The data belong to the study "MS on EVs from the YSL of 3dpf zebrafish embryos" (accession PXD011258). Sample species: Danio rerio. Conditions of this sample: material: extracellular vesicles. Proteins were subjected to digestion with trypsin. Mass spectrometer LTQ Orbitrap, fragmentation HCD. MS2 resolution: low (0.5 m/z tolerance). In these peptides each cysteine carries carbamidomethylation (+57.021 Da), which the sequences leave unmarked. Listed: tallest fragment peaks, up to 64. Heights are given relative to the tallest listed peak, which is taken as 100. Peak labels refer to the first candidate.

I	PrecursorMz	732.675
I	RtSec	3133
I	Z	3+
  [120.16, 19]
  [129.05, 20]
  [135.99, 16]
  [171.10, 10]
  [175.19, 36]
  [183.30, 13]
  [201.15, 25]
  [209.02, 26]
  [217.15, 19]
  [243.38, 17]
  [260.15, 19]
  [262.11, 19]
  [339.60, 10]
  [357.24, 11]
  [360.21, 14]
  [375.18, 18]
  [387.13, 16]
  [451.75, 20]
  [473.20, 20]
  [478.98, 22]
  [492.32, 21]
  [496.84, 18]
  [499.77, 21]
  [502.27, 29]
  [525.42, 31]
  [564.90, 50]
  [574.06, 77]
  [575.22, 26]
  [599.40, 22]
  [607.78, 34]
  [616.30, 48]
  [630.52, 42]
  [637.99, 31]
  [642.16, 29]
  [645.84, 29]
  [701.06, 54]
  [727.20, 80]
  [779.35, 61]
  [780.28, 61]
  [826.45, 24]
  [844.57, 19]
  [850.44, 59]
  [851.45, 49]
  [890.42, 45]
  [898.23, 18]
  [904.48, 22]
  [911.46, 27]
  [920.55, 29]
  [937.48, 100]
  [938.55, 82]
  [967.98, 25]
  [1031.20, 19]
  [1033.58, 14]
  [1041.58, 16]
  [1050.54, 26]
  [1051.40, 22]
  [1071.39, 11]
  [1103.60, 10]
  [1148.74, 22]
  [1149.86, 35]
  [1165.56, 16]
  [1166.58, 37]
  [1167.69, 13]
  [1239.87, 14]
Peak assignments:
| m/z | ion |
|---|---|
| 175.19 | y1 +R |
| 201.15 | y3^2+ +PE |
| 502.27 | y4 +T |
| 616.30 | y5 +N |
| 779.35 | y6 +Y |
| 850.44 | y7 +A |
| 937.48 | y8 +S |
| 1050.54 | y9 +L |
| 1165.56 | y10 +D |
| 607.78 | y15^3+ |
| 967.98 | y16^2+ +N |
| 645.84 | y16^3+ |
| 262.11 | b2 +FN |
| 642.16 | b5 +NHE |
| 574.06 | b9^2+ |
| 630.52 | b10^2+ +L |
| 120.16 | Imm-F |
| 135.99 | Imm-Y |
Top hit: FNNHEFNKDLSAYNTPER (confidence 99%)
PTMs: none
Molecular formula: C96H138N28O32
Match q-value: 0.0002
Protein's organism: Danio rerio
Residues the ladder does not order: F1-N2, H4-E5, F6-K8, P16-E17